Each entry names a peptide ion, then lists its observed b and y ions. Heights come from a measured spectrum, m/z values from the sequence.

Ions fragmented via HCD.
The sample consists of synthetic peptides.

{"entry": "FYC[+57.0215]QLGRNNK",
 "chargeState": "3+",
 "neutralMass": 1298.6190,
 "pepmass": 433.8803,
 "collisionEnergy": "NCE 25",
 "peakList": [[147.113,2,"y1+"],[294.664,2,"y5++"],[311.139,5,"b2+"],[351.206,1,"y6++"],[415.236,5,"y7++"],[471.170,1,"b3+"],[495.251,100,"y8++"],[576.783,70,"y9++"],[588.321,5,"y5+"],[701.405,6,"y6+"],[829.464,3,"y7+"]]}

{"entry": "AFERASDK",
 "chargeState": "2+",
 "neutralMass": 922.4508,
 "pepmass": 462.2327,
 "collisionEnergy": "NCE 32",
 "peakList": [[147.113,100,"y1+"],[219.113,16,"b2+"],[262.140,14,"y2+"],[349.172,5,"y3+"],[426.714,43,"y7++"],[504.257,14,"b4+"],[576.310,14,"y5+"],[662.326,16,"b6+"],[705.353,70,"y6+"],[777.353,89,"b7+"],[852.421,19,"y7+"]]}

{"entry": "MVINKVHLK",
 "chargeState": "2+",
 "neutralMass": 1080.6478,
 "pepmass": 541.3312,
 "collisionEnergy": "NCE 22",
 "peakList": [[147.113,74,"y1+"],[231.116,58,"b2+"],[260.197,34,"y2+"],[344.200,19,"b3+"],[369.735,9,"y6++"],[397.256,18,"y3+"],[426.277,100,"y7++"],[468.278,18,"b8++"],[475.811,36,"y8++"],[496.324,14,"y4+"],[624.419,14,"y5+"],[738.462,36,"y6+"],[822.465,10,"b7+"],[851.546,77,"y7+"],[935.549,23,"b8+"],[950.615,10,"y8+"]]}

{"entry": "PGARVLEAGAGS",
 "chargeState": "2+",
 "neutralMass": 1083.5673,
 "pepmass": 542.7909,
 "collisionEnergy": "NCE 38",
 "peakList": [[106.050,56,"y1+"],[155.081,13,"b2+"],[163.071,100,"y2+"],[226.119,3,"b3+"],[234.108,7,"y3+"],[291.130,5,"y4+"],[297.690,20,"b6++"],[362.167,3,"y5+"],[362.211,73,"b7++"],[382.220,21,"b4+"],[397.730,61,"b8++"],[426.240,60,"b9++"],[461.759,7,"b10++"],[481.288,12,"b5+"],[490.270,4,"b11++"],[594.372,19,"b6+"],[723.415,57,"b7+"],[794.452,18,"b8+"],[851.473,100,"b9+"],[922.510,25,"b10+"],[930.500,2,"y10+"],[979.532,7,"b11+"],[987.522,9,"y11+"]]}

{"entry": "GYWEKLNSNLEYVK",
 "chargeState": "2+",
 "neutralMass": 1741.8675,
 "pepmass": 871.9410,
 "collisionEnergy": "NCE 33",
 "peakList": [[147.113,70,"y1+"],[221.092,25,"b2+"],[246.181,59,"y2+"],[407.171,67,"b3+"],[409.245,71,"y3+"],[536.214,34,"b4+"],[538.287,31,"y4+"],[546.759,8,"b9++"],[603.301,10,"b10++"],[604.338,33,"y10++"],[651.371,13,"y5+"],[664.309,6,"b5+"],[667.822,6,"b11++"],[668.859,13,"y11++"],[761.899,30,"y12++"],[765.414,16,"y6+"],[777.393,42,"b6+"],[843.430,4,"y13++"],[852.446,31,"y7+"],[891.436,13,"b7+"],[966.489,88,"y8+"],[978.468,7,"b8+"],[1079.573,100,"y9+"],[1092.511,16,"b9+"],[1205.595,7,"b10+"],[1207.668,57,"y10+"],[1334.638,20,"b11+"],[1336.711,36,"y11+"],[1497.701,7,"b12+"],[1522.790,6,"y12+"],[1596.769,3,"b13+"]]}